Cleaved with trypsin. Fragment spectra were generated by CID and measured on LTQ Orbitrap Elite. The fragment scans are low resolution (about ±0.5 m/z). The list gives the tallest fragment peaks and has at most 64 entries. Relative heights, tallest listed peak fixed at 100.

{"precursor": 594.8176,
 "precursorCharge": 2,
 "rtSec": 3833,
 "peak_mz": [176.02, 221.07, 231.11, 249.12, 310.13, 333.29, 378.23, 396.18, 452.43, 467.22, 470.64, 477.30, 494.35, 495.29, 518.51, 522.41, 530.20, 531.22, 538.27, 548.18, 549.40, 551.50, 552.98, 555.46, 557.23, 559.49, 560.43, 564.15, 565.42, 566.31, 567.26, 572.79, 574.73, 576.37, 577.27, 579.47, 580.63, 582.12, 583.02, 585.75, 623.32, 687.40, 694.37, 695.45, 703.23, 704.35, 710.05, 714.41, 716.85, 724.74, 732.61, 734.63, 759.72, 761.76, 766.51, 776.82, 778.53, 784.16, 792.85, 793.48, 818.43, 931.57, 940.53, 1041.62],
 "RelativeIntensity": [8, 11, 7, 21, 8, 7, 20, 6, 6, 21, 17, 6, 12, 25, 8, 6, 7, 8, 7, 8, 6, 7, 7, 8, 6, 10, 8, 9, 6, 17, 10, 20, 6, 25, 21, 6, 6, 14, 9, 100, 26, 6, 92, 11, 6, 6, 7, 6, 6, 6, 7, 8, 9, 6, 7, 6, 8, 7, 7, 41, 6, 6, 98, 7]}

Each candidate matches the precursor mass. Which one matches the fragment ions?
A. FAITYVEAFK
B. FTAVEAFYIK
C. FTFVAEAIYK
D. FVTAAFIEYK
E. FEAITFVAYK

C.

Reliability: secure
Explained peaks:
ion	m/z
parent-H2O++	585.75
y8	940.53
y6	694.37
y7	793.48
y5	623.32
b4	495.29
a4	467.22
b2	249.12
b3-H2O	378.23
b5	566.31
y4	494.35
a2	221.07
y2	310.13
y9	1041.62
a5	538.27
b2-H2O	231.11
b7	766.51
b3	396.18